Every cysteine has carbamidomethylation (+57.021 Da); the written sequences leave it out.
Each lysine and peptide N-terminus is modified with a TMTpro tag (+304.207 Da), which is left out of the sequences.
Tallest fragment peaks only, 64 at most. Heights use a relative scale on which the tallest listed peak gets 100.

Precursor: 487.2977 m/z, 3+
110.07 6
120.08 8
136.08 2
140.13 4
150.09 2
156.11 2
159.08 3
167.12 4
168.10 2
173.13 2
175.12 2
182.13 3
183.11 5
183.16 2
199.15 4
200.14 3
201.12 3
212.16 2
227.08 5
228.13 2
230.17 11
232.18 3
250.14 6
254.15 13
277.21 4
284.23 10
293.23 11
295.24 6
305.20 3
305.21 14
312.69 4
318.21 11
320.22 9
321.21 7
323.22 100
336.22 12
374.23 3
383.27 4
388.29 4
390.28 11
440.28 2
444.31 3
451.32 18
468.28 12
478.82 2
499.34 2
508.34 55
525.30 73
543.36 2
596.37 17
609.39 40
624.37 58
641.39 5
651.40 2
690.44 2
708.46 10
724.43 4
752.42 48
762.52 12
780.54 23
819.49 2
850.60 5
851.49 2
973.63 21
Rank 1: YGVQVTGK, near certain, 99%
Theoretical neutral mass: 1458.8692 Da
Error: +1.4 ppm
Backbone bonds with an ion: 7 of 7
Assignments:
136.08,Imm-Y
159.08,int TG
173.13,int VT-CO
183.11,int VT-H2O
200.14,int VQ-CO
201.12,int VT
228.13,int VQ
305.20,y(3)^2+
305.21,cleaved tag
440.28,a(1)
451.32,y(1)
468.28,b(1)
508.34,y(2)
525.30,b(2)
596.37,a(3)
609.39,y(3)
624.37,b(3)
690.44,y(4)-H2O
708.46,y(4)
724.43,a(4)
752.42,b(4)
819.49,y(5)-NH3
851.49,b(5)

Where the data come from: Proteins were cut into peptides with trypsin. Instrument used: Orbitrap Exploris 480. These are deconvoluted peaks, so an ion of higher charge, the precursor included, can appear at its 1+ m/z.